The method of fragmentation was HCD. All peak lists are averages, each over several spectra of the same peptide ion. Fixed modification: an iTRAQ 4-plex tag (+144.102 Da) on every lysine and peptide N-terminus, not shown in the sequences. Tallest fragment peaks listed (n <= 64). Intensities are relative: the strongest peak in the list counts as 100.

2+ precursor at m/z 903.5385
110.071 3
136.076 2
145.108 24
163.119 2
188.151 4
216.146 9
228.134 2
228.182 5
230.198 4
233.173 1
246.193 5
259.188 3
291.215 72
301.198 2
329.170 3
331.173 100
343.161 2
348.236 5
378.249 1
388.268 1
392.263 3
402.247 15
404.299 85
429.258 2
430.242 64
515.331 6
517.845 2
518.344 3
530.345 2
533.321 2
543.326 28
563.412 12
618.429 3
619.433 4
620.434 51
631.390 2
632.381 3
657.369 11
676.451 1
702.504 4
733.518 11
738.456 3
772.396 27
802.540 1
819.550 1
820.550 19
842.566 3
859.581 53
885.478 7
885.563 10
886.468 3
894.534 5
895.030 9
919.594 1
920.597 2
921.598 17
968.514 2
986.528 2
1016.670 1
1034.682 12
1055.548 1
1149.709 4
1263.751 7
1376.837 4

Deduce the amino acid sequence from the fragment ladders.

Neutral mass 1805.062 Da (precursor m/z 903.5385, 2+).

y ladder, read from the C-terminal end, beginning with water plus a proton (19.018):
y1 291.215: +272.197 = K(+144.10)
y2 563.412: +272.197 = K(+144.10)
y3 620.434: +57.022 = G
y4 733.518: +113.084 = L/I
y5 820.550: +87.032 = S
y6 921.598: +101.048 = T
y7 1034.682: +113.084 = L/I
y8 1149.709: +115.027 = D
y9 1263.751: +114.042 = N
y10 1376.837: +113.086 = L/I
Subtract the last y ion from the whole peptide (MH+): 429.23 = a gap, perhaps E + R, or V + W, after taking off the terminal +144.10

The b ladder begins at 1.007 (a proton) and is read from the N-terminus:
b1 216.146: +215.139 = A with the terminal +144.10
b2 331.173: +115.027 = D
b3 430.242: +99.069 = V
b4 543.326: +113.084 = L/I
b5 657.369: +114.043 = N
b6 772.396: +115.027 = D
b7 885.478: +113.082 = L/I
b8 986.528: +101.050 = T

Matched to ADVINDLTSIGKK, 1805.062 Da calc. Note that the steps do not separate L from I.

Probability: 99%
Peak labels: 145.11 [whole tag]; 188.15 [a(1)]; 216.15 [b(1)]; 228.13 [IN internal]; 291.22 [y(1)]; 331.17 [b(2)]; 343.16 [IND internal]; 402.25 [a(3)]; 430.24 [b(3)]; 515.33 [a(4)]; 517.85 [y(7)^2+]; 518.34 [y(7)^2+ isotope]; 530.35 [SIGK internal]; 543.33 [b(4)]; 563.41 [y(2)]; 620.43 [y(3)]; 632.38 [y(9)^2+]; 657.37 [b(5)]; 733.52 [y(4)]; 738.46 [y(11)^2+]; 772.40 [b(6)]; 802.54 [y(5)-H2O]; 820.55 [y(5)]; 885.48 [b(7)]; 886.47 [b(7) isotope]; 894.53 [precursor-H2O^2+]; 895.03 [precursor-NH3^2+]; 921.60 [y(6)]; 968.51 [b(8)-H2O]; 986.53 [b(8)]; 1016.67 [y(7)-H2O]; 1034.68 [y(7)]; 1055.55 [b(9)-H2O]; 1149.71 [y(8)]; 1263.75 [y(9)]; 1376.84 [y(10)]